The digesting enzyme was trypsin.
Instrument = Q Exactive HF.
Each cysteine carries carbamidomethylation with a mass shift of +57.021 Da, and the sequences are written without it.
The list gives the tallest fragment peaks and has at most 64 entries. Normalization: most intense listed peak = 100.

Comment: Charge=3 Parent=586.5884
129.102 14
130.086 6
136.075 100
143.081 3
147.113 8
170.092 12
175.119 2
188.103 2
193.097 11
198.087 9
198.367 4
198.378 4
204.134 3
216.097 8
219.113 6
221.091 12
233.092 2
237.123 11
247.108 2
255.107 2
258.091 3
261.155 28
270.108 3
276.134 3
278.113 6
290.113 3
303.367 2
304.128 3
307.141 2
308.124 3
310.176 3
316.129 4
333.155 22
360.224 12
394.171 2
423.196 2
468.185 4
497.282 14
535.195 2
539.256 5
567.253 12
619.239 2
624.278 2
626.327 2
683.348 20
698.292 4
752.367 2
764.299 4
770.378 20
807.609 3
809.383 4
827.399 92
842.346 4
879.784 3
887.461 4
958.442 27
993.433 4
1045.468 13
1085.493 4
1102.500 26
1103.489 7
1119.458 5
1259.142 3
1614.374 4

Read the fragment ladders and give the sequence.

The precursor has m/z 586.5884 and charge 3+, which gives a neutral mass of 1756.743 Da.

The y series goes from the C-terminus, and its starting value is water plus a proton (19.018):
y1 147.113: +128.095 = K
y2 204.134: +57.021 = G
y3 261.155: +57.021 = G
y4 360.224: +99.069 = V
y5 497.282: +137.058 = H
y6 626.327: +129.045 = E
y7 683.348: +57.021 = G
y8 770.378: +87.030 = S
y9 827.399: +57.021 = G
y10 958.442: +131.043 = M
y11 1045.468: +87.026 = S
y12 1102.500: +57.032 = G
Step from the last y ion to MH+: 655.25 = an unread stretch

Sequence with mass gaps: <gap 655.25>GSMGSGEHVGGK.

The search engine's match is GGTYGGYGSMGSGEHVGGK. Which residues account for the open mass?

655.25: GGTYGGY, 655.260 by calculation
Calculated mass 1756.747 Da; observed 1756.743 Da.

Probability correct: 99%
Annotation: {"129.102": "y1-18", "130.086": "y1-17", "136.075": "imm(Y)", "147.113": "y1", "188.103": "a3", "193.097": "int. YG-28", "198.087": "b3-18", "204.134": "y2", "216.097": "b3", "221.091": "int. YG", "261.155": "y3", "278.113": "int. YGG", "290.113": "int. YGS-18", "308.124": "int. YGS", "360.224": "y4", "423.196": "int. GEHV", "497.282": "y5", "624.278": "y13-18^2", "626.327": "y6", "683.348": "y7", "752.367": "y8-18", "770.378": "y8", "809.383": "y9-18", "827.399": "y9", "958.442": "y10", "1045.468": "y11", "1102.500": "y12"}